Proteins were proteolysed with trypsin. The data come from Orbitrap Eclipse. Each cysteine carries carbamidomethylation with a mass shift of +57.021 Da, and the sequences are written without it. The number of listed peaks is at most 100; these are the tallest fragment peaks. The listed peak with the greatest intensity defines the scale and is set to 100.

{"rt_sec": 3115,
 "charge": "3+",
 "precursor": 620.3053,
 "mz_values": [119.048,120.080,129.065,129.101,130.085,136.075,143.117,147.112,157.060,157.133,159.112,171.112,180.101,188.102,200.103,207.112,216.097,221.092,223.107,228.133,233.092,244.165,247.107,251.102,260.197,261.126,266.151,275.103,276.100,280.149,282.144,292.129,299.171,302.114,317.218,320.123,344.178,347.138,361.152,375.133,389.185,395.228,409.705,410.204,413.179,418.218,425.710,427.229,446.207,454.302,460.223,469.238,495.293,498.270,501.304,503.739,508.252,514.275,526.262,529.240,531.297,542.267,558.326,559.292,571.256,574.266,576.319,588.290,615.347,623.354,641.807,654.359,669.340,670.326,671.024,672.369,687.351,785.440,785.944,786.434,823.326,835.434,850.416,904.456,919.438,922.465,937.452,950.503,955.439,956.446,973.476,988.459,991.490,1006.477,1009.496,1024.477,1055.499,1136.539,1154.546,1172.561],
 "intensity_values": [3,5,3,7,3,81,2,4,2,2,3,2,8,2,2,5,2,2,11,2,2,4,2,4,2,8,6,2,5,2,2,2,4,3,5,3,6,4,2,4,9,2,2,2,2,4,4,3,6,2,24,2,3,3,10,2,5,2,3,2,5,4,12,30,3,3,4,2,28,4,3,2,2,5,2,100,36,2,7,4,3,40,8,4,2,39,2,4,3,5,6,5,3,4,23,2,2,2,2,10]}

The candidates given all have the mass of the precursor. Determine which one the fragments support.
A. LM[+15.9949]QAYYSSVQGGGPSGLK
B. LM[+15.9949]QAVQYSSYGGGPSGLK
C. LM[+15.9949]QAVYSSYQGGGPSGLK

It is B, LM[+15.9949]QAVQYSSYGGGPSGLK. Count the b and y ions that match: 11 for A, 21 for B and 12 for C.

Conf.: almost certain
Matched peaks:
672.37,y8
136.08,imm Y
835.43,y9
922.47,y10
687.35,b6
559.29,b5
615.35,y7
460.22,b4
1009.50,y11
558.33,y6
223.11,internal-YS-CO
1172.56,y12
501.30,y5
389.19,b3
850.42,b7
261.13,b2
129.10,y1-H2O
446.21,internal-M[+15.9949]QAV
317.22,y3
531.30,a5
276.10,internal-M[+15.9949]Q
670.33,b6-NH3
299.17,y7-H2O++
418.22,y9++
1006.48,b9-H2O
542.27,b5-NH3
904.46,y10-H2O
147.11,y1
251.10,internal-YS
347.14,internal-M[+15.9949]QA
623.35,b6-CH4SO
495.29,b5-CH4SO
641.81,y13-H2O++
130.09,y1-NH3
427.23,internal-QAVQ
159.11,y3++
991.49,y11-H2O
260.20,y2
233.09,internal-YS-H2O
654.36,y8-H2O
919.44,b8-H2O
292.13,internal-QY
228.13,internal-VQ
1024.48,b9
937.45,b8
669.34,b6-H2O
200.10,internal-QA
1154.55,y12-H2O
221.09,internal-YG
143.12,internal-AV-CO
171.11,internal-AV
409.71,y9-NH3++